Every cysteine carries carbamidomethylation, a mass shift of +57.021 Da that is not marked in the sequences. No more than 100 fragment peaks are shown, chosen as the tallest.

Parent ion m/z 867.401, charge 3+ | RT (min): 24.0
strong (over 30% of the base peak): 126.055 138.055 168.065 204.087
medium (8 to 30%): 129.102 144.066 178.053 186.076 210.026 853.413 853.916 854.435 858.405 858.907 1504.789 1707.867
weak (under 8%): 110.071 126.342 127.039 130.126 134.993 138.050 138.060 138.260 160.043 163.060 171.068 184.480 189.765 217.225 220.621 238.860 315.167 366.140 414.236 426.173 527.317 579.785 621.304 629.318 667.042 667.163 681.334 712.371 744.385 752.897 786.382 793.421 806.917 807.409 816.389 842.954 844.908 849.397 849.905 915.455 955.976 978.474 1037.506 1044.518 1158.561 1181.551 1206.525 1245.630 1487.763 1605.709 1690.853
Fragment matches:
| m/z | ion |
|---|---|
| 138.055 | HexNAc fragment |
| 204.087 | HexNAc |
| 168.065 | HexNAc-2H2O |
| 186.076 | HexNAc-H2O |
| 1707.867 | Y1 |
| 854.435 | Y1 2+ |
| 144.066 | HexNAc fragment |
| 129.102 | y1-H2O |
| 1504.789 | Y0 |
| 110.071 | imm H |
| 752.897 | Y0 2+ |
| 793.421 | b7 |
| 366.140 | HexHexNAc |
| 315.167 | b3 |
| 414.236 | b4 |
| 978.474 | y9 |
| 1044.518 | b10 |
| 1158.561 | b11 |
| 629.318 | b12 2+ |
| 955.976 | Y2 2+ |
| 579.785 | b11 2+ |
| 527.317 | b5 |
| 712.371 | y7 |
Candidate peptides:
  VSQVLHEGGHN(HexNAc3Hex3)VTK - 90%
PTMs: an N-glycan of composition HexNAc3Hex3 on N11; Elemental formula: C106H174N24O51; Monoisotopic mass: 2599.1760 Da; Intensity explained: 60%; Neutral mass: 2599.181 Da; Order not fixed by the main ion series: V1-Q3, H6-E7, G8-H10, T13-K14

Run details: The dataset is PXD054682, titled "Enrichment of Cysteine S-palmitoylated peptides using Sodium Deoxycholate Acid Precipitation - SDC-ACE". The study covers Acyrthosiphon pisum and Mus musculus. The study introduces SDC-ACE, an enrichment method for S-palmitoylated peptides based on their co-precipitation with sodium deoxycholate under acidic conditions. It is applied to mouse brain, to six mouse tissues compared by TMTpro labelling, and to brains of diabetic db/db mice versus wild type. Carbonate membrane enrichment, NEM blocking of free cysteines, Lys-C/trypsin digestion, TMTpro labelling, SDC acid precipitation, DTT de-palmitoylation and iodoacetamide alkylation, high-pH RP fractionation into 20 fractions; nanoLC C18, Orbitrap Exploris 480, HCD. Sample details: material: tissue membrane protein fraction (pooled TMT mix of six tissues); tmt channels: kidney, heart, brain, liver, brown adipose tissue, white adipose tissue (2 replicates each), tissue mixture; extract: SDC-ACE enriched de-palmitoylated peptides; method: TMTpro labelling, high pH RP fractionation, Orbitrap Exploris 480, HCD; fraction: high pH fraction 03. Proteins were cut into peptides with trypsin. Fragmentation by HCD.